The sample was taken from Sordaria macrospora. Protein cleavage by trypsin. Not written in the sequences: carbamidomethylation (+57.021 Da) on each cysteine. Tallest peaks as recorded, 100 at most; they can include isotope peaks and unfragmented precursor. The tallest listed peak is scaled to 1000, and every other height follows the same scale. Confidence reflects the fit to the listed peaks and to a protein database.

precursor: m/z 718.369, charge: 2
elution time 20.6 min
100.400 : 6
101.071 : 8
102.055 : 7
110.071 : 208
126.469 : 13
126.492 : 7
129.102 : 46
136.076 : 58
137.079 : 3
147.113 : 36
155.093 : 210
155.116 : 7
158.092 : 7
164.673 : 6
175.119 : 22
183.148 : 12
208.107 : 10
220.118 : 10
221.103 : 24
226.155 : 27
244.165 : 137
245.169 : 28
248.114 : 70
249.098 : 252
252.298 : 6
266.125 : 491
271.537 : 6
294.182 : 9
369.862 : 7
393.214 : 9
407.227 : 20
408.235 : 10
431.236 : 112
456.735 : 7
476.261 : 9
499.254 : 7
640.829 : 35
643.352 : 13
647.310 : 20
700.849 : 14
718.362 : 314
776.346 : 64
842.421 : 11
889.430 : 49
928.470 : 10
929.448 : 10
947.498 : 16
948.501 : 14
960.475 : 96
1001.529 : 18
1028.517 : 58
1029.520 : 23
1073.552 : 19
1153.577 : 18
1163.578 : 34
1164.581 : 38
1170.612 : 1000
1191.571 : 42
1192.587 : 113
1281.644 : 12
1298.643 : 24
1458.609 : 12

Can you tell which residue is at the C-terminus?
Arginine, symbol R.

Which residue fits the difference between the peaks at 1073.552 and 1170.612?
The step is 97.060; proline (P) has residue mass 97.053 and matches it.

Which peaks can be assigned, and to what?
y11+ = 1170.612 | b2+ = 266.125 | b2-NH3+ = 249.098 | imm(H) = 110.071 | y4+ = 431.236 | y9+ = 960.475 | b2-H2O+ = 248.114 | y7+ = 776.346 | y8+ = 889.430 | y12-H2O++ = 640.829 | y1+ = 175.119 | y6+ = 647.310 | y10+ = 1073.552 | y11-NH3+ = 1153.577 | b6-NH3+ = 643.352 | y12-NH3+ = 1281.644 | b4+ = 476.261 | imm(Q) = 101.071 | y1-NH3+ = 158.092 | imm(E) = 102.055

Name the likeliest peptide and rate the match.
HQPIAIETDAANR
Estimated probability: 99%
Could also be: none

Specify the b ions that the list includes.
b2 and b4.

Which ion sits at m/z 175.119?
The signal at m/z 175.119 corresponds to y1+, namely the last residue (R), charge 1+.

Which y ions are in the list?
y1, y4, y6, y7, y8, y9, y10 and y11.